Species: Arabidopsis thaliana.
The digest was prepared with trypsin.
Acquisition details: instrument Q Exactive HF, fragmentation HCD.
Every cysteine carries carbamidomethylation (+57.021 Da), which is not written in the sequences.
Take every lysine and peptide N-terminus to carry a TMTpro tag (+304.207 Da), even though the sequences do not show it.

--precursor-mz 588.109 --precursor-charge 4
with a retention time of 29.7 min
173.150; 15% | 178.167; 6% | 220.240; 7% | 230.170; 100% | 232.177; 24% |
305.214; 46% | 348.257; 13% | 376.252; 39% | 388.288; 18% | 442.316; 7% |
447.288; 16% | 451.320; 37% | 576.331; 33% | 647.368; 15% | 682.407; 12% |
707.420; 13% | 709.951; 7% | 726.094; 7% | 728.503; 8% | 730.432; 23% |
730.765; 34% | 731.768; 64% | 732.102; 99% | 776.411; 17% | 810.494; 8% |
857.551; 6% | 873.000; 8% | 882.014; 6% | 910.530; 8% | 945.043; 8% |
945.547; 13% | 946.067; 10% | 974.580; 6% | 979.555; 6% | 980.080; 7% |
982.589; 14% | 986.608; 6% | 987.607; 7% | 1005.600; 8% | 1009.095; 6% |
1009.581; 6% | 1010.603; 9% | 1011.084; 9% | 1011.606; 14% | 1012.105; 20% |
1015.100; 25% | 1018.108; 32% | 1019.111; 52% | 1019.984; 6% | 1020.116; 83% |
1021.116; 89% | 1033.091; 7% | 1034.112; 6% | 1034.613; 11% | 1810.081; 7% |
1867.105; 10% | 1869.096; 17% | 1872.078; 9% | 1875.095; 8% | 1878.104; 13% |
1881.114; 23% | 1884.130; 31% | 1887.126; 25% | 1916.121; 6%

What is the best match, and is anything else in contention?
- AAEAEKEEKK (prob. 0.99)

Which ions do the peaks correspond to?
305.21: cleaved tag, 348.26: a1, 376.25: b1, 442.32: y2^2, 447.29: b2, 451.32: y1, 576.33: b3, 647.37: b4, 776.41: b5